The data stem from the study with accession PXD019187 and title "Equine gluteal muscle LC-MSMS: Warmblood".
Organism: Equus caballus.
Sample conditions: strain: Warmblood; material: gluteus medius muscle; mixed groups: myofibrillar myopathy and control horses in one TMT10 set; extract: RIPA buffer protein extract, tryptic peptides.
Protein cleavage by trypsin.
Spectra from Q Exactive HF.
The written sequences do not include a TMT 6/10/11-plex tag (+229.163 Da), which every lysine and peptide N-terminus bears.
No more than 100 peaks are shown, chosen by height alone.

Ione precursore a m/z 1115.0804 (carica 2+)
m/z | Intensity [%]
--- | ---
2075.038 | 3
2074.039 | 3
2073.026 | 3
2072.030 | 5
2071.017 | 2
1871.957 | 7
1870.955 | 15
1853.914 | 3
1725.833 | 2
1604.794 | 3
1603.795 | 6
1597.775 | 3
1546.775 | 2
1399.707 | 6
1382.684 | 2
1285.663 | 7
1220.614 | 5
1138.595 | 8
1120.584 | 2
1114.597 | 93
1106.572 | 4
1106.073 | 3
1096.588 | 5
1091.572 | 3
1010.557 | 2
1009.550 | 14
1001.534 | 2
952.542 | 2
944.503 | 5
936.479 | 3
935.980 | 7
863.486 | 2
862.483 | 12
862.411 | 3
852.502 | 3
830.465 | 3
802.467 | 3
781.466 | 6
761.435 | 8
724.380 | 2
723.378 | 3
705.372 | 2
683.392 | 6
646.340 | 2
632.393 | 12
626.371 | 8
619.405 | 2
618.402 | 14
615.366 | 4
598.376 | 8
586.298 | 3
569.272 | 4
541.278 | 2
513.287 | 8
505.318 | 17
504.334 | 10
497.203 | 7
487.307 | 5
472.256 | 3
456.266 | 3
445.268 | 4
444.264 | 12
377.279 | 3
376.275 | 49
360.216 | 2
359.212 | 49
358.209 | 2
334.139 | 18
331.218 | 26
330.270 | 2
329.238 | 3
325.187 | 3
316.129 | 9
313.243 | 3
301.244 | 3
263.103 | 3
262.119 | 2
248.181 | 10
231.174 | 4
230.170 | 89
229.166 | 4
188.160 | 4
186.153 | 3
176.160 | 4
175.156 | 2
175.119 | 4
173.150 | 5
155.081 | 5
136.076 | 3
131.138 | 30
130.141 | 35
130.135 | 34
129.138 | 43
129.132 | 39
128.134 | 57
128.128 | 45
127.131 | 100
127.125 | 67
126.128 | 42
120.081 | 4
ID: EPGLGFNFEFTEQQK - very strong
Mods: only the fixed ones; Chemical formula: C97[13C]8H155N21[15N]2O30; Mass error: -2.5 ppm; Intensity explained: 77%; Bond coverage: 14 of 14; Source protein: Medium-chain specific acyl-CoA dehydrogenase, mitochondrial (ACADM, A0A3Q2H5D7); Location: 37-51; Residues whose order the peaks leave open: none
Marked peaks: y1 376.275 | y2 504.334 | y3 632.393 | y4 761.435 | y5 862.483 | y6 1009.550 | y7 1138.595 | y8 1285.663 | y9 1399.707 | y10 1546.775 | y11 1603.795 | y14 1870.955 | y14++ 935.980 | b1 359.212 | b2 456.266 | b3 513.287 | b4 626.371 | b5 683.392 | b6 830.465 | b7 944.503 | b8 1091.572 | b9 1220.614 | b12 1597.775 | b13 1725.833 | y2-NH3 487.307 | y3-NH3 615.366 | y7-H2O 1120.584 | y9-NH3 1382.684 | a1 331.218 | a4 598.376 | a6 802.467 | prec-H2O++ 1106.073 | internal PG 155.081 | internal FN 262.119 | internal PGLG 325.187 | internal PGLGF 472.256 | internal PGLGFN 586.298 | imm F 120.081 | whole tag 230.170 | reporter 126.128 | reporter 127.125 | reporter 127.131 | reporter 128.128 | reporter 128.134 | reporter 129.132 | reporter 129.138 | reporter 130.135 | reporter 130.141 | reporter 131.138 | whole tag M+1 231.174 | b1 M+1 360.216 | y1 M+1 377.279 | y5 M+1 863.486 | y14++ M+1 936.479 | y6 M+1 1010.557 | prec-H2O++ M+1 1106.572 | y11 M+1 1604.794 | y14 M+1 1871.957